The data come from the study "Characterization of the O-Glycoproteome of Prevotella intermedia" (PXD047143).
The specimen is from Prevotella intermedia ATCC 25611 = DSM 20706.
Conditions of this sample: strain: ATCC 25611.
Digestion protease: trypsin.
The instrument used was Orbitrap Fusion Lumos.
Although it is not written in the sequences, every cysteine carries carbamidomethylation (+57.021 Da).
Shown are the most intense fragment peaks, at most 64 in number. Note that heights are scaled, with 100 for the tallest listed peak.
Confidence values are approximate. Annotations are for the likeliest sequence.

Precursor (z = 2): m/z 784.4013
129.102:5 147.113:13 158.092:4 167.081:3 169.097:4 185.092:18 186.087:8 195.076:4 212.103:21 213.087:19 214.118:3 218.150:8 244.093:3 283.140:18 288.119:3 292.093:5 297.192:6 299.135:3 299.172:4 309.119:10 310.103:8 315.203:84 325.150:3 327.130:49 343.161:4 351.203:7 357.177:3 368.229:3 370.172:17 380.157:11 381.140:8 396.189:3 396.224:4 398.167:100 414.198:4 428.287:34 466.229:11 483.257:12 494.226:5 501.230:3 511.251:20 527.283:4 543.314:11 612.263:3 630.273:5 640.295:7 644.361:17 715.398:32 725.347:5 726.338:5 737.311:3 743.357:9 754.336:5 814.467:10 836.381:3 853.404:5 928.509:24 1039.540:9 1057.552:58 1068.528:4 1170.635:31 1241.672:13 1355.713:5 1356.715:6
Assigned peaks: 147.113 [y1 +K] | 218.150 [y2 +A] | 315.203 [y3 +P] | 428.287 [y4 +L] | 543.314 [y5 +D] | 644.361 [y6 +T] | 715.398 [y7 +A] | 814.467 [y8 +V] | 928.509 [y9 +N] | 1057.552 [y10 +E] | 1170.635 [y11 +I] | 1241.672 [y12 +A] | 1355.713 [y13 +N] | 213.087 [b2 +DP] | 327.130 [b3 +N] | 398.167 [b4 +A] | 511.251 [b5 +I] | 640.295 [b6 +E] | 754.336 [b7 +N] | 853.404 [b8 +V] | 129.102 [y1-H2O] | 297.192 [y3-H2O] | 1039.540 [y10-H2O] | 195.076 [b2-H2O] | 309.119 [b3-H2O] | 310.103 [b3-NH3] | 380.157 [b4-H2O] | 381.140 [b4-NH3] | 494.226 [b5-NH3] | 737.311 [b7-NH3] | 836.381 [b8-NH3] | 185.092 [a2] | 299.135 [a3] | 370.172 [a4] | 483.257 [a5] | 726.338 [a7] | 158.092 [int NA-CO] | 169.097 [int PA] | 186.087 [int NA] | 212.103 [int PN] | 214.118 [int NV] | 244.093 [int EN] | 283.140 [int PNA] | 288.119 [int ATD] | 299.172 [int NAI] | 325.150 [int ENV-H2O] | 343.161 [int ENV] | 357.177 [int IEN] | 396.224 [int PNAI] | 414.198 [int ENVA] | 1356.715 [y13 13C]
Ranked matches:
1. DPNAIENVATDLPAK	high
Mods: none
Calculated monoisotopic mass: 1566.7890 Da
Precursor error: -0.6 ppm
Matched intensity: 92%
Bond coverage: 13 of 14
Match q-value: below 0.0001